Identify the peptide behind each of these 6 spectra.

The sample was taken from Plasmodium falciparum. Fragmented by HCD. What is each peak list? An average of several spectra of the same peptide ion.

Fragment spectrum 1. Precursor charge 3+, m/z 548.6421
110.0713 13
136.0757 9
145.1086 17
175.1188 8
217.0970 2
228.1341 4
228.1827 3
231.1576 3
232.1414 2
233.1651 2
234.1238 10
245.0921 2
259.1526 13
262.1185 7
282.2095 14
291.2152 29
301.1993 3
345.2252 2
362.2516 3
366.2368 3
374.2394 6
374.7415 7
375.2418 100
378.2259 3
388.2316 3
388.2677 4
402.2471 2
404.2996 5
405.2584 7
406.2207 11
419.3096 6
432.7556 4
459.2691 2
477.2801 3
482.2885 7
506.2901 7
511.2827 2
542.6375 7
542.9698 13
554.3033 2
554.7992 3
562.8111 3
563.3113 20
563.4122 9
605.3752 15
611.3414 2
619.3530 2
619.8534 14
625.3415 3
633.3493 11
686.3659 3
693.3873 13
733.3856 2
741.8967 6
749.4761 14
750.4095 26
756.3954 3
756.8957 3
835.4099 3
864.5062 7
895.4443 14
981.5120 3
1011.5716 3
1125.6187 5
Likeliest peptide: (itraq4)-NFINFDGEK(itraq4)K(itraq4) - very high
Modifications: an iTRAQ 4-plex tag on the N-terminus, an iTRAQ 4-plex tag on K9 and an iTRAQ 4-plex tag on K10
Molecular formula: C67[13C]9H118N17[15N]3O20
Backbone bonds with an ion: 8 of 9
Fragment matches:
110.0713 13 unassigned
136.0757 9 unassigned
145.1086 17 cleaved tag
175.1188 8 unassigned
217.0970 2 unassigned
228.1341 4 internal IN
228.1827 3 unassigned
231.1576 3 a1
232.1414 2 unassigned
233.1651 2 unassigned
234.1238 10 internal NF-28
245.0921 2 unassigned
259.1526 13 b1
262.1185 7 internal NF
282.2095 14 y2(2+)
291.2152 29 y1
301.1993 3 unassigned
345.2252 2 unassigned
362.2516 3 unassigned
366.2368 3 y4-18(2+)
374.2394 6 unassigned
374.7415 7 unassigned
375.2418 100 y4(2+)
378.2259 3 a2
388.2316 3 unassigned
388.2677 4 unassigned
402.2471 2 internal EK(itraq4)
404.2996 5 unassigned
405.2584 7 unassigned
406.2207 11 b2
419.3096 6 unassigned
432.7556 4 y5(2+)
459.2691 2 internal GEK(itraq4)
477.2801 3 unassigned
482.2885 7 unassigned
506.2901 7 y6(2+)
511.2827 2 unassigned
542.6375 7 p-18(3+)
542.9698 13 p-17(3+)
554.3033 2 y7-18(2+)
554.7992 3 y7-17(2+)
562.8111 3 unassigned
563.3113 20 y7(2+)
563.4122 9 y2
605.3752 15 unassigned
611.3414 2 y8-17(2+)
619.3530 2 unassigned
619.8534 14 y8(2+)
625.3415 3 unassigned
633.3493 11 b4
686.3659 3 unassigned
693.3873 13 y9(2+)
733.3856 2 unassigned
741.8967 6 unassigned
749.4761 14 y4
750.4095 26 unassigned
756.3954 3 unassigned
756.8957 3 unassigned
835.4099 3 unassigned
864.5062 7 y5
895.4443 14 b6
981.5120 3 unassigned
1011.5716 3 y6
1125.6187 5 y7

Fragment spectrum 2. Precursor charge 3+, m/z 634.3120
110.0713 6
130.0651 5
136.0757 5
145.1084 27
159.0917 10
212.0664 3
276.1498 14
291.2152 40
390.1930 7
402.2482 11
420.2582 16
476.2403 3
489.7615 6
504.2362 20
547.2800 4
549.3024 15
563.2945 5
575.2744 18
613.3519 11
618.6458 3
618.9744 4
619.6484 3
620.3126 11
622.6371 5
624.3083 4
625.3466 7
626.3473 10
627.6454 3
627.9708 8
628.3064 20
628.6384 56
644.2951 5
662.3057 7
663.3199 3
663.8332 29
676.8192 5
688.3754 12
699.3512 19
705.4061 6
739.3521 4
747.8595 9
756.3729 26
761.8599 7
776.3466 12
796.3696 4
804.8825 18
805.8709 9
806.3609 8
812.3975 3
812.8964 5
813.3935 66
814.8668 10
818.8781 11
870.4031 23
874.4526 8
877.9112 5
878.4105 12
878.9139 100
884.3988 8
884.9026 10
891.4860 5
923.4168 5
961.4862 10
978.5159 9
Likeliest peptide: (itraq4)-MNNASNFSWREEK(itraq4) - very high
Modifications: an iTRAQ 4-plex tag on the N-terminus and an iTRAQ 4-plex tag on K13
Molecular formula: C76[13C]6H125N23[15N]2O25S
Backbone bonds with an ion: 12 of 12
Fragment matches:
110.0713 6 unassigned
130.0651 5 unassigned
136.0757 5 unassigned
145.1084 27 cleaved tag
159.0917 10 W immonium
212.0664 3 unassigned
276.1498 14 b1
291.2152 40 y1
390.1930 7 b2
402.2482 11 y2-18
420.2582 16 y2
476.2403 3 a3
489.7615 6 y6(2+)
504.2362 20 b3
547.2800 4 a4
549.3024 15 y3
563.2945 5 y7(2+)
575.2744 18 b4
613.3519 11 unassigned
618.6458 3 unassigned
618.9744 4 unassigned
619.6484 3 unassigned
620.3126 11 y8(2+)
622.6371 5 unassigned
624.3083 4 unassigned
625.3466 7 unassigned
626.3473 10 unassigned
627.6454 3 unassigned
627.9708 8 unassigned
628.3064 20 p-18(3+)
628.6384 56 p-17(3+)
644.2951 5 b5-18
662.3057 7 b5
663.3199 3 b5 isotope
663.8332 29 y9(2+)
676.8192 5 b10(2+)
688.3754 12 y4-17
699.3512 19 y10(2+)
705.4061 6 y4
739.3521 4 unassigned
747.8595 9 y11-17(2+)
756.3729 26 y11(2+)
761.8599 7 unassigned
776.3466 12 b6
796.3696 4 unassigned
804.8825 18 y12-17(2+)
805.8709 9 unassigned
806.3609 8 unassigned
812.3975 3 unassigned
812.8964 5 unassigned
813.3935 66 y12(2+)
814.8668 10 unassigned
818.8781 11 unassigned
870.4031 23 unassigned
874.4526 8 y5-17
877.9112 5 unassigned
878.4105 12 unassigned
878.9139 100 unassigned
884.3988 8 unassigned
884.9026 10 unassigned
891.4860 5 y5
923.4168 5 b7
961.4862 10 y6-17
978.5159 9 y6

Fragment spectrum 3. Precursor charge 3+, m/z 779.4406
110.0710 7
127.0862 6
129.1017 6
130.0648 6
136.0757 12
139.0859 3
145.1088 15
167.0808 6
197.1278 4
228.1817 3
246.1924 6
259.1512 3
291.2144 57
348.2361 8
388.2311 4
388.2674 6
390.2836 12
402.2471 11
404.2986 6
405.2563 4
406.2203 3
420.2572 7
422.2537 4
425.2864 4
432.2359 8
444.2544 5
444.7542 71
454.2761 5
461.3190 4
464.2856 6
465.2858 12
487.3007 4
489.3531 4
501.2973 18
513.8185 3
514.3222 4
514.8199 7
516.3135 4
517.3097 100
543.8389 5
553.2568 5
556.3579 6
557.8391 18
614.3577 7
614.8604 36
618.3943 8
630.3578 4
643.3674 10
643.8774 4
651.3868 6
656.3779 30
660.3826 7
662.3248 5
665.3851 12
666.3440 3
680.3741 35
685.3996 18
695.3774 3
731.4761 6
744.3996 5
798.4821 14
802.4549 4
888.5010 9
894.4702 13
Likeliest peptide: (itraq4)-NIEK(itraq4)DIINTIDVYPEK(itraq4) - very high
Modifications: an iTRAQ 4-plex tag on the N-terminus, an iTRAQ 4-plex tag on K4 and an iTRAQ 4-plex tag on K16
Molecular formula: C97[13C]9H174N23[15N]3O32
Backbone bonds with an ion: 10 of 15
Fragment matches:
110.0710 7 unassigned
127.0862 6 unassigned
129.1017 6 unassigned
130.0648 6 unassigned
136.0757 12 Y immonium
139.0859 3 unassigned
145.1088 15 cleaved tag
167.0808 6 unassigned
197.1278 4 unassigned
228.1817 3 unassigned
246.1924 6 unassigned
259.1512 3 b1
291.2144 57 y1
348.2361 8 unassigned
388.2311 4 internal K(itraq4)D
388.2674 6 unassigned
390.2836 12 unassigned
402.2471 11 y2-18
404.2986 6 unassigned
405.2563 4 unassigned
406.2203 3 unassigned
420.2572 7 y2
422.2537 4 unassigned
425.2864 4 unassigned
432.2359 8 unassigned
444.2544 5 unassigned
444.7542 71 b5(2+)
454.2761 5 unassigned
461.3190 4 unassigned
464.2856 6 unassigned
465.2858 12 unassigned
487.3007 4 unassigned
489.3531 4 unassigned
501.2973 18 unassigned
513.8185 3 unassigned
514.3222 4 unassigned
514.8199 7 unassigned
516.3135 4 unassigned
517.3097 100 y3
543.8389 5 unassigned
553.2568 5 unassigned
556.3579 6 unassigned
557.8391 18 b7(2+)
614.3577 7 unassigned
614.8604 36 b8(2+)
618.3943 8 unassigned
630.3578 4 internal IEK(itraq4)D
643.3674 10 unassigned
643.8774 4 unassigned
651.3868 6 unassigned
656.3779 30 b9-18(2+)
660.3826 7 unassigned
662.3248 5 unassigned
665.3851 12 b9(2+)
666.3440 3 unassigned
680.3741 35 y4
685.3996 18 unassigned
695.3774 3 unassigned
731.4761 6 unassigned
744.3996 5 unassigned
798.4821 14 unassigned
802.4549 4 unassigned
888.5010 9 b5
894.4702 13 y6

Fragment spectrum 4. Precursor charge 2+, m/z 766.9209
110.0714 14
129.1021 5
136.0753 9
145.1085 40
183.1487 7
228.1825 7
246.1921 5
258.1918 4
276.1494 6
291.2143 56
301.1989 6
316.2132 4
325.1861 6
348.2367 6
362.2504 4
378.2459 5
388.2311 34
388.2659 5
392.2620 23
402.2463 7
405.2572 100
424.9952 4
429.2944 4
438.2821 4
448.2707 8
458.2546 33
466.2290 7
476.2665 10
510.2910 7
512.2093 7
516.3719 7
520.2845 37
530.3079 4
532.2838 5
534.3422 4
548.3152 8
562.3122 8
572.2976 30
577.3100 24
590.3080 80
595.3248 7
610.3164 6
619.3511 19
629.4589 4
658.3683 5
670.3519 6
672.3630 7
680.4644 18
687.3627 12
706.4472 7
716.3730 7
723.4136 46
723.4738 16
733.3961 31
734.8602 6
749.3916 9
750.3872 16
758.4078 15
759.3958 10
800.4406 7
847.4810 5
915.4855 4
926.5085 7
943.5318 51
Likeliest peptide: (itraq4)-MLSNPINVDNK(itraq4) - very high
Modifications: an iTRAQ 4-plex tag on the N-terminus and an iTRAQ 4-plex tag on K11
Molecular formula: C60[13C]6H113N17[15N]2O20S
Backbone bonds with an ion: 9 of 10
Fragment matches:
110.0714 14 unassigned
129.1021 5 unassigned
136.0753 9 unassigned
145.1085 40 cleaved tag
183.1487 7 unassigned
228.1825 7 unassigned
246.1921 5 unassigned
258.1918 4 unassigned
276.1494 6 b1
291.2143 56 y1
301.1989 6 unassigned
316.2132 4 unassigned
325.1861 6 internal NPI
348.2367 6 unassigned
362.2504 4 unassigned
378.2459 5 unassigned
388.2311 34 y2-17
388.2659 5 unassigned
392.2620 23 unassigned
402.2463 7 unassigned
405.2572 100 y2
424.9952 4 unassigned
429.2944 4 unassigned
438.2821 4 unassigned
448.2707 8 a3
458.2546 33 b3-18
466.2290 7 unassigned
476.2665 10 b3
510.2910 7 unassigned
512.2093 7 unassigned
516.3719 7 unassigned
520.2845 37 y3
530.3079 4 unassigned
532.2838 5 unassigned
534.3422 4 unassigned
548.3152 8 unassigned
562.3122 8 a4
572.2976 30 b4-18
577.3100 24 unassigned
590.3080 80 b4
595.3248 7 unassigned
610.3164 6 unassigned
619.3511 19 y4
629.4589 4 unassigned
658.3683 5 unassigned
670.3519 6 unassigned
672.3630 7 unassigned
680.4644 18 unassigned
687.3627 12 b5
706.4472 7 unassigned
716.3730 7 y5-17
723.4136 46 unassigned
723.4738 16 unassigned
733.3961 31 y5
734.8602 6 unassigned
749.3916 9 unassigned
750.3872 16 unassigned
758.4078 15 p-17(2+)
759.3958 10 unassigned
800.4406 7 b6
847.4810 5 unassigned
915.4855 4 unassigned
926.5085 7 y7-17
943.5318 51 y7

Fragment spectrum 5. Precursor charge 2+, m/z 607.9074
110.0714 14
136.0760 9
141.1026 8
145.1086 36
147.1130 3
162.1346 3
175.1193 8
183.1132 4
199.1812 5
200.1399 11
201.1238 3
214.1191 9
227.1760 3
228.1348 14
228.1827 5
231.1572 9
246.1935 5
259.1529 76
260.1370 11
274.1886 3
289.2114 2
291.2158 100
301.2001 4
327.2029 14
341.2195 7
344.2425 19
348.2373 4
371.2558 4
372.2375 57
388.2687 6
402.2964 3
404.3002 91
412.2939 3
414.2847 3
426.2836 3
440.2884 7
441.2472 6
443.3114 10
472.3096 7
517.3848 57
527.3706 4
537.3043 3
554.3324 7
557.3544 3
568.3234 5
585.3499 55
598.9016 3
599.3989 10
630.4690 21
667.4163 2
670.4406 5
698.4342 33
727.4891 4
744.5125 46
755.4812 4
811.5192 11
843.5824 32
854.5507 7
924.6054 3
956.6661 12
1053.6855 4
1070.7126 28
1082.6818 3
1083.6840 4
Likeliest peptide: (itraq4)-NIVNIILK(itraq4) - very high
Modifications: an iTRAQ 4-plex tag on the N-terminus and an iTRAQ 4-plex tag on K8
Molecular formula: C51[13C]6H103N13[15N]2O13
Backbone bonds with an ion: 7 of 7
Fragment matches:
110.0714 14 unassigned
136.0760 9 unassigned
141.1026 8 unassigned
145.1086 36 cleaved tag
147.1130 3 unassigned
162.1346 3 unassigned
175.1193 8 unassigned
183.1132 4 unassigned
199.1812 5 internal II-28
200.1399 11 internal NI-28
201.1238 3 unassigned
214.1191 9 internal VN
227.1760 3 internal II
228.1348 14 internal NI
228.1827 5 unassigned
231.1572 9 a1
246.1935 5 unassigned
259.1529 76 b1
260.1370 11 unassigned
274.1886 3 y1-17
289.2114 2 unassigned
291.2158 100 y1
301.2001 4 unassigned
327.2029 14 internal IVN
341.2195 7 internal NII
344.2425 19 a2
348.2373 4 unassigned
371.2558 4 unassigned
372.2375 57 b2
388.2687 6 unassigned
402.2964 3 unassigned
404.3002 91 y2
412.2939 3 unassigned
414.2847 3 unassigned
426.2836 3 unassigned
440.2884 7 internal IVNI
441.2472 6 unassigned
443.3114 10 a3
472.3096 7 unassigned
517.3848 57 y3
527.3706 4 unassigned
537.3043 3 unassigned
554.3324 7 unassigned
557.3544 3 a4
568.3234 5 b4-17
585.3499 55 b4
598.9016 3 p-18(2+)
599.3989 10 p-17(2+)
630.4690 21 y4
667.4163 2 unassigned
670.4406 5 a5
698.4342 33 b5
727.4891 4 y5-17
744.5125 46 y5
755.4812 4 unassigned
811.5192 11 b6
843.5824 32 y6
854.5507 7 unassigned
924.6054 3 b7
956.6661 12 y7
1053.6855 4 unassigned
1070.7126 28 unassigned
1082.6818 3 unassigned
1083.6840 4 unassigned

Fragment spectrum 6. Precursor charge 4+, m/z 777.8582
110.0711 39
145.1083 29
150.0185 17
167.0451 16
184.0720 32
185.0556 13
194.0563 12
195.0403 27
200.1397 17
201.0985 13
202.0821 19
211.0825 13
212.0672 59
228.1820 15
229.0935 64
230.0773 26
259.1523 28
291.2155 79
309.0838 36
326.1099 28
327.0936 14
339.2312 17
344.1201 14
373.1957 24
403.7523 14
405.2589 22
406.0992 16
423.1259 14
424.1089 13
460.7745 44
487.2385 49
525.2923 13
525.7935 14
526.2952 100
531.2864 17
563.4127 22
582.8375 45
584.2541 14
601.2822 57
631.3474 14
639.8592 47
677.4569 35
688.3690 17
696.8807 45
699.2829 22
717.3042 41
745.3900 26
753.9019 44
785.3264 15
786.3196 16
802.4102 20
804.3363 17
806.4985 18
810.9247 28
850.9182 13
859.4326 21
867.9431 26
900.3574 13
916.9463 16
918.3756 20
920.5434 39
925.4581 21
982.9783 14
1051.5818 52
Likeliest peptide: (itraq4)-NNNNDSNNNNDNNNNNIMNENK(itraq4)K(itraq4) - very high
Modifications: an iTRAQ 4-plex tag on the N-terminus, an iTRAQ 4-plex tag on K22 and an iTRAQ 4-plex tag on K23
Molecular formula: C111[13C]9H194N43[15N]3O49S
Backbone bonds with an ion: 17 of 22
Fragment matches:
110.0711 39 unassigned
145.1083 29 cleaved tag
150.0185 17 unassigned
167.0451 16 unassigned
184.0720 32 internal SN-18
185.0556 13 unassigned
194.0563 12 unassigned
195.0403 27 unassigned
200.1397 17 unassigned
201.0985 13 internal NN-28
202.0821 19 internal SN
211.0825 13 unassigned
212.0672 59 unassigned
228.1820 15 unassigned
229.0935 64 internal NN
230.0773 26 internal ND
259.1523 28 b1
291.2155 79 y1
309.0838 36 unassigned
326.1099 28 unassigned
327.0936 14 unassigned
339.2312 17 y3(2+)
344.1201 14 internal NND
373.1957 24 b2
403.7523 14 y4(2+)
405.2589 22 unassigned
406.0992 16 unassigned
423.1259 14 unassigned
424.1089 13 unassigned
460.7745 44 y5(2+)
487.2385 49 b3
525.2923 13 unassigned
525.7935 14 unassigned
526.2952 100 y6(2+)
531.2864 17 unassigned
563.4127 22 y2
582.8375 45 y7(2+)
584.2541 14 b4-17
601.2822 57 b4
631.3474 14 y8-17(2+)
639.8592 47 y8(2+)
677.4569 35 y3
688.3690 17 y9-17(2+)
696.8807 45 y9(2+)
699.2829 22 b5-17
717.3042 41 unassigned
745.3900 26 y10-17(2+)
753.9019 44 y10(2+)
785.3264 15 b6-18
786.3196 16 b6-17
802.4102 20 y11-17(2+)
804.3363 17 unassigned
806.4985 18 y4
810.9247 28 y11(2+)
850.9182 13 unassigned
859.4326 21 y12-17(2+)
867.9431 26 y12(2+)
900.3574 13 b7-17
916.9463 16 y13-17(2+)
918.3756 20 unassigned
920.5434 39 y5
925.4581 21 y13(2+)
982.9783 14 unassigned
1051.5818 52 y6